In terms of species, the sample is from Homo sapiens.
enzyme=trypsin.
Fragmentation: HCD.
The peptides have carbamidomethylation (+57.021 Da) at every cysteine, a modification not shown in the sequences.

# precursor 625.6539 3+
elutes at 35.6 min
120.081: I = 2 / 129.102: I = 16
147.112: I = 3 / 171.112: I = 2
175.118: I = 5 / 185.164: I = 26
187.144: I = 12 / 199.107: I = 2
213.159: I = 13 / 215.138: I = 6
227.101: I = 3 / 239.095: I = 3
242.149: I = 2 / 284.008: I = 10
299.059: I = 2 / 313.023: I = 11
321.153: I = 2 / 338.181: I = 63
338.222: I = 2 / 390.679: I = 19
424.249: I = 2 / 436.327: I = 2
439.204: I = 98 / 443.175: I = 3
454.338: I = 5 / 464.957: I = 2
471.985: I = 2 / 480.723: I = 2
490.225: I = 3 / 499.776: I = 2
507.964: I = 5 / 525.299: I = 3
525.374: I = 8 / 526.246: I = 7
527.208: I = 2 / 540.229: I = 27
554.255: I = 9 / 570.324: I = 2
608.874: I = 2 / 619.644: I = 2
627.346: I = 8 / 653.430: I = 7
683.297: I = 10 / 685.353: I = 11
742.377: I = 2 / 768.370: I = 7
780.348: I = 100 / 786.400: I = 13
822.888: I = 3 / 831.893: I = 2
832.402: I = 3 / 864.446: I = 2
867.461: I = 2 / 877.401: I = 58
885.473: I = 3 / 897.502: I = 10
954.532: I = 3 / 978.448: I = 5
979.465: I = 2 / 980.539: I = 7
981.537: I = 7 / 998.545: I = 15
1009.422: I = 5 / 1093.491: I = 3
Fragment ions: 175.118: y1 | 338.181: y2 | 554.255: y4 | 683.297: y5 | 780.348: y6 | 390.679: y6²⁺ | 877.401: y7 | 439.204: y7²⁺ | 978.448: y8 | 831.893: y14²⁺ | 213.159: b2 | 454.338: b4 | 525.374: b5 | 653.430: b6 | 897.502: b8 | 998.545: b9 | 499.776: b9²⁺ | 321.153: y2-NH3 | 480.723: y8-H2O²⁺ | 822.888: y14-H2O²⁺ | 436.327: b4-H2O | 980.539: b9-H2O | 185.164: a2 | 619.644: parent-H2O³⁺ | 171.112: int(TP-CO) | 199.107: int(TP) | 227.101: int(PE) | 443.175: int(EDTP) | 540.229: int(PPETD) | 832.402: y14²⁺ M+1 | 981.537: b9-H2O M+1
Proposed peptides: {"LVKLAQEDTPPETDYR": "firm"}
Modified residues: none
Chemical formula: C82H131N21O29
Monoisotopic mass: 1873.9422 Da
Mass error: -1.2 ppm
Intensity explained: 77%
Protein match: Ubiquitin carboxyl-terminal hydrolase 25 (USP25, Q9UHP3)
Position in protein: 788-803
Neutral mass: 1873.940 Da
Stretches of unproven order: L1-V2, K3-L4, E7-D8, T13-D14